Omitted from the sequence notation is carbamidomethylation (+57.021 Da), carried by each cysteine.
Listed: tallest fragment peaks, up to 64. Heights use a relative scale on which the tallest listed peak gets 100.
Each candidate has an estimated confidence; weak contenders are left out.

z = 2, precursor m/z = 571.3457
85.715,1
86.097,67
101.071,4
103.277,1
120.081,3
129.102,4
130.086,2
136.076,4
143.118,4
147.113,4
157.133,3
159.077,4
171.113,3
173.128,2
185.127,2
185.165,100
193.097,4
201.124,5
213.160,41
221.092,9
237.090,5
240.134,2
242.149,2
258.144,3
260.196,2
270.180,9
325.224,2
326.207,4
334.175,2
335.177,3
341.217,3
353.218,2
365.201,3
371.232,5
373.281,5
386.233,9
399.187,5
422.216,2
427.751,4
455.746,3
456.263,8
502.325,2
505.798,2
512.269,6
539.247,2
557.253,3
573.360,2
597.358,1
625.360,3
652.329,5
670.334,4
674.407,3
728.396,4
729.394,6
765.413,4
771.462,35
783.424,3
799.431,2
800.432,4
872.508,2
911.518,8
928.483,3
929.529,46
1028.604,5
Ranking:
1. IVGTPTAELLK (99%)
Molecular formula: C52H92N12O16; Mass error: +1.2 ppm; Explained intensity: 77%; Cleavages seen: 10 of 10; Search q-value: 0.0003; Species: Psylliodes chrysocephalus; Neutral mass: 1140.677 Da; Residues whose order the peaks leave open: none
Peak identities: 147.11: y1 | 260.20: y2 | 373.28: y3 | 502.33: y4 | 573.36: y5 | 674.41: y6 | 771.46: y7 | 386.23: y7^2+ | 872.51: y8 | 929.53: y9 | 1028.60: y10 | 213.16: b2 | 270.18: b3 | 371.23: b4 | 129.10: y1-H2O | 130.09: y1-NH3 | 427.75: y8-H2O^2+ | 911.52: y9-H2O | 456.26: y9-H2O^2+ | 505.80: y10-H2O^2+ | 353.22: b4-H2O | 185.17: a2 | 159.08: GT internal | 240.13: VGT-H2O internal | 258.14: VGT internal | 399.19: PTAE internal | 512.27: PTAEL internal | 86.10: immonium L/I

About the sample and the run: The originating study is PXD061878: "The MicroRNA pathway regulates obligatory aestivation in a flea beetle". The sample originates from Psylliodes chrysocephalus. Recorded for this sample: material: whole body, adult females (pool of 4). The digesting enzyme was trypsin. Fragmentation was carried out by HCD, with Q Exactive as the instrument.